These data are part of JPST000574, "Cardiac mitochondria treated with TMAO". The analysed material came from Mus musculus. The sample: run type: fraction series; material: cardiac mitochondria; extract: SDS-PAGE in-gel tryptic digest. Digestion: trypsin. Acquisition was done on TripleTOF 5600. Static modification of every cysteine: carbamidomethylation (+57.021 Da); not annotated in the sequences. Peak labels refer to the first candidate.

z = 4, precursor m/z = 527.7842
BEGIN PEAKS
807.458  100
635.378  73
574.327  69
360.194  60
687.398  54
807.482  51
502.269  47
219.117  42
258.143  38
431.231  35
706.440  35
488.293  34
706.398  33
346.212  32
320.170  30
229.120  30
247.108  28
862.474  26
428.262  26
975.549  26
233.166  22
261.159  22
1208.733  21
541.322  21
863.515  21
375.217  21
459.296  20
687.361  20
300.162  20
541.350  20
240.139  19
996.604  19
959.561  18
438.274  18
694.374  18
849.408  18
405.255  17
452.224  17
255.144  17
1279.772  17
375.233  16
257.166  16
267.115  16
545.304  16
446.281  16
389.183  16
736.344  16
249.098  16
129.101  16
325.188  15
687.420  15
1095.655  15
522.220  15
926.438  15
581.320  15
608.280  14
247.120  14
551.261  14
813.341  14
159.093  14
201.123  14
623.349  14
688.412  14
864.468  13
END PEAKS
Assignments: 346.212 -> y(3) +AQK; 459.296 -> y(4) +L; 574.327 -> y(5) +D; 687.398 -> y(6) +L; 247.108 -> b(2) +M(ox)V; 360.194 -> b(3) +L; 431.231 -> b(4) +A; 502.269 -> b(5) +A; 687.361 -> b(8) +AGG; 129.101 -> y(1)-H2O; 258.143 -> y(2)-NH3; 438.274 -> b(5)-CH4SO; 623.349 -> b(8)-CH4SO; 219.117 -> a(2)
Proposed peptide: M(ox)VLAAAGGVEHQQLLDLAQK (confidence 90%)
Formula: C91H154N26O29S | Calculated mass: 2107.1096 Da | Observed mass: 2107.108 Da | Residues the ladder does not order: M1-V2, A6-G8, V9-L14, A18-K20